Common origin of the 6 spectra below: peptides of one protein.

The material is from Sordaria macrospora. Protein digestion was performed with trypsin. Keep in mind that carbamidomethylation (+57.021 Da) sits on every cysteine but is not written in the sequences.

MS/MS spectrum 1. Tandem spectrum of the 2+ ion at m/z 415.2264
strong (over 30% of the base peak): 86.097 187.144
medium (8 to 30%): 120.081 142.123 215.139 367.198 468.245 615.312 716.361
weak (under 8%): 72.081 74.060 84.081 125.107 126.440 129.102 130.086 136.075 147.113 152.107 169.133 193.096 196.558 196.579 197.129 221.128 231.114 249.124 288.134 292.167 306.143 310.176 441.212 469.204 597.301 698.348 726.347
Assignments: 74.060 (imm(T)), 84.081 (imm(K-NH3)), 86.097 (imm(L/I)), 120.081 (imm(F)), 129.102 (y1-H2O), 130.086 (y1-NH3), 136.075 (imm(Y)), 147.113 (y1), 187.144 (a2), 197.129 (b2-H2O), 215.139 (b2), 221.128 (int(TF-CO)), 231.114 (int(TF-H2O)), 249.124 (int(TF)), 288.134 (int(FTG-H2O)), 292.167 (y2-H2O), 306.143 (int(FTG)), 310.176 (y2), 367.198 (y3), 468.245 (y4), 469.204 (int(FTGY)), 597.301 (y5-H2O), 615.312 (y5), 698.348 (y6-H2O), 716.361 (y6)
Suggested sequence: LTFTGYK
Estimated confidence: near certain
Next best: none

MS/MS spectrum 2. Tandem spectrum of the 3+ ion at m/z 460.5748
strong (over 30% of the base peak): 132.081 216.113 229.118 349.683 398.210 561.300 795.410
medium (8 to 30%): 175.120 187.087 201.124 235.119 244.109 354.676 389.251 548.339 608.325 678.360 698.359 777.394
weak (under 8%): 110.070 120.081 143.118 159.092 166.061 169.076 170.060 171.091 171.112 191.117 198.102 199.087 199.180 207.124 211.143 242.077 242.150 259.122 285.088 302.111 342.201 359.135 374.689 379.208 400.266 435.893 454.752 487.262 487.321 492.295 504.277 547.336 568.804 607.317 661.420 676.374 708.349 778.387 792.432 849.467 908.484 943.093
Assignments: 110.070 (imm(H)), 159.092 (imm(W)), 175.120 (y1), 201.124 (int(DL-CO)), 207.124 (int(PH-CO)), 211.143 (int(LP)), 216.113 (a2), 229.118 (int(DL)), 235.119 (int(PH)), 244.109 (b2), 342.201 (int(DLL)), 349.683 (y6++), 359.135 (b3), 389.251 (y3), 398.210 (y7++), 454.752 (y8++), 504.277 (y4), 561.300 (y5), 568.804 (y10++), 698.359 (y6), 777.394 (y7-H2O), 778.387 (y7-NH3), 795.410 (y7)
Suggested sequence: GWDLLPHGDTIR
Estimated confidence: near certain
Next best: none
Further peaks fit a co-eluting peptide: AGLADLGFR/2 at m/z 460.25, with 242.150 (b3), 379.208 (y3), 492.295 (y4), 607.317 (y5), 678.360 (y6)

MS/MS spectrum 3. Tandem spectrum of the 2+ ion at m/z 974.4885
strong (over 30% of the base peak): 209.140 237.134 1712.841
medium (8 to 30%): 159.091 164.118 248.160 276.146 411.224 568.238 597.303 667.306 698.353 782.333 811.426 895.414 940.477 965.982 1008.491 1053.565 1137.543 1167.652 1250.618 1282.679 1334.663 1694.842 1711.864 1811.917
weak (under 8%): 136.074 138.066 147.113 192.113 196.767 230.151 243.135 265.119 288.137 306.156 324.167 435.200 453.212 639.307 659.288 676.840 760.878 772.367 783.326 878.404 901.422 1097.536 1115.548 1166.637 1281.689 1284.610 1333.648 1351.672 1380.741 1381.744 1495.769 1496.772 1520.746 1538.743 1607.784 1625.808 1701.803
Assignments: 136.074 (imm(Y)), 147.113 (y1), 159.091 (imm(W)), 209.140 (a2), 230.151 (y2-H2O), 237.134 (b2), 243.135 (int(LE)), 248.160 (y2), 265.119 (int(YT)), 288.137 (int(TW)), 306.156 (b3-H2O), 324.167 (b3), 411.224 (y3), 435.200 (b4-H2O), 453.212 (b4), 568.238 (b5), 597.303 (y4), 639.307 (a6), 667.306 (b6), 698.353 (y5), 782.333 (b7), 811.426 (y6), 895.414 (b8), 940.477 (y7), 965.982 (precursor-NH3++), 1008.491 (b9), 1053.565 (y8), 1137.543 (b10), 1166.637 (y9), 1250.618 (b11), 1281.689 (y10), 1333.648 (b12-H2O), 1351.672 (b12), 1380.741 (y11), 1381.744 (y11 isotope), 1495.769 (y12), 1496.772 (y12 isotope), 1607.784 (y13-NH3), 1711.864 (y14)
Suggested sequence: HVSEDVDLLELTWYTK
Estimated confidence: near certain
Next best: none

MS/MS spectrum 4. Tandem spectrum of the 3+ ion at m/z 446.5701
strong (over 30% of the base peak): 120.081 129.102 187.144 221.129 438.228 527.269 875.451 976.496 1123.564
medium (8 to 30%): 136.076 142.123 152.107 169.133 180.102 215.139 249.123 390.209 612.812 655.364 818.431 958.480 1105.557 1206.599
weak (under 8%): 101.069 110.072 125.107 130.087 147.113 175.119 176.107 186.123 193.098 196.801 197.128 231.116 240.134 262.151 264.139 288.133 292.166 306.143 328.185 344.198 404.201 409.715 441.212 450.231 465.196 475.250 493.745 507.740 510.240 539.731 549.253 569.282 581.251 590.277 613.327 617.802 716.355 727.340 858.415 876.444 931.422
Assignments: 101.069 (imm(Q)), 110.072 (imm(H)), 120.081 (imm(F)), 136.076 (imm(Y)), 175.119 (y1), 187.144 (a2), 197.128 (b2-H2O), 215.139 (b2), 221.129 (int(TF-CO)), 249.123 (int(TF)), 262.151 (y2), 264.139 (y4++), 288.133 (int(FTG-H2O)), 292.166 (int(YK)), 306.143 (int(FTG)), 328.185 (y5++), 344.198 (b3-H2O), 390.209 (y3), 409.715 (y6++), 438.228 (y7++), 450.231 (int(TGYK)), 510.240 (y4-NH3), 527.269 (y4), 612.812 (y10++), 655.364 (y5), 818.431 (y6), 858.415 (y7-NH3), 875.451 (y7), 958.480 (y8-H2O), 976.496 (y8), 1105.557 (y9-H2O), 1123.564 (y9), 1206.599 (y10-H2O)
Suggested sequence: LTFTGYKHQSR
Estimated confidence: near certain
Next best: none

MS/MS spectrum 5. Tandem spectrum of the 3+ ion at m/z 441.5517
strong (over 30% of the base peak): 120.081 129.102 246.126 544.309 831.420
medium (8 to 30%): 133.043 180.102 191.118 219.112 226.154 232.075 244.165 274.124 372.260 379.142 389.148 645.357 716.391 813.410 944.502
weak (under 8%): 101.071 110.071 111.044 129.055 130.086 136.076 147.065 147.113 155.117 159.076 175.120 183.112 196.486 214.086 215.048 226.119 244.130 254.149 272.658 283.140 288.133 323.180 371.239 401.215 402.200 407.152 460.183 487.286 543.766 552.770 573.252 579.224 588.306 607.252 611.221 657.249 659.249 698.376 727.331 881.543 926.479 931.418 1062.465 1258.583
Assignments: 120.081 (imm(F)), 129.102 (y1-H2O), 130.086 (y1-NH3), 133.043 (imm(C(cam))), 147.113 (y1), 159.076 (int(TG)), 191.118 (a2), 219.112 (b2), 226.154 (y2-H2O), 232.075 (int(AC)), 244.130 (int(DK)), 244.165 (y2), 272.658 (y5++), 323.180 (y6++), 372.260 (y3), 379.142 (b3), 389.148 (int(CLD)), 402.200 (int(TGDK)), 460.183 (int(ACLD)), 487.286 (y4), 543.766 (y10-H2O++), 544.309 (y5), 552.770 (y10++), 607.252 (b5), 645.357 (y6), 698.376 (y7-H2O), 716.391 (y7), 813.410 (y8-H2O), 831.420 (y8), 944.502 (y9), 1062.465 (b10-NH3)
Suggested sequence: FACLDATGDKPK
Estimated confidence: near certain
Next best: none

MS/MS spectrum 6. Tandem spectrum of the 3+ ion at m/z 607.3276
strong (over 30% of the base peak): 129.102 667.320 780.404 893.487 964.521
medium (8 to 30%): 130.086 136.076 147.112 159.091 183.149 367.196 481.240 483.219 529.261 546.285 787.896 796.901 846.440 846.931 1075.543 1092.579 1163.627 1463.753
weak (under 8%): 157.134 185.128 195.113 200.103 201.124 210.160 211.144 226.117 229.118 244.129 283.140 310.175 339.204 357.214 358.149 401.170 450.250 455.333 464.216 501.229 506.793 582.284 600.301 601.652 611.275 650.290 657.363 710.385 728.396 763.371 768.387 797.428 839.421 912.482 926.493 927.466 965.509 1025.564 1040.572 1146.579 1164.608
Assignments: 129.102 (y1-H2O), 130.086 (y1-NH3), 136.076 (imm(Y)), 147.112 (y1), 157.134 (int(AL-CO)), 159.091 (imm(W)), 185.128 (int(AL)), 200.103 (int(AQ)), 201.124 (int(VE-CO)), 210.160 (b2-H2O), 211.144 (b2-NH3), 229.118 (int(VE)), 244.129 (int(DK)), 310.175 (y2), 339.204 (b3-H2O), 357.214 (b3), 358.149 (int(WNG)), 367.196 (y3), 464.216 (y4-NH3), 481.240 (y4), 529.261 (b5), 601.652 (precursor-NH3+++), 650.290 (y5-NH3), 657.363 (b6), 667.320 (y5), 710.385 (b7-H2O), 728.396 (b7), 763.371 (y6-NH3), 780.404 (y6), 787.896 (y14-H2O++), 796.901 (y14++), 839.421 (b8-NH3), 846.440 (y15++), 893.487 (y7), 964.521 (y8), 1040.572 (b10), 1092.579 (y9), 1163.627 (y10), 1463.753 (y13)
Suggested sequence: KVEGDKAQALLWNGYK
Estimated confidence: near certain
Next best: none

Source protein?
Autophagy-related protein 27 (SMACR_07783, A0A8S8ZI10).

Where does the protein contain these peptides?
LTFTGYK (159-165), LTFTGYKHQSR (159-169), KVEGDKAQALLWNGYK (223-238), HVSEDVDLLELTWYTK (239-254), FACLDATGDKPK (255-266), GWDLLPHGDTIR (349-360).

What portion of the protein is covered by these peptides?
Coverage = 67/389 residues = 17%.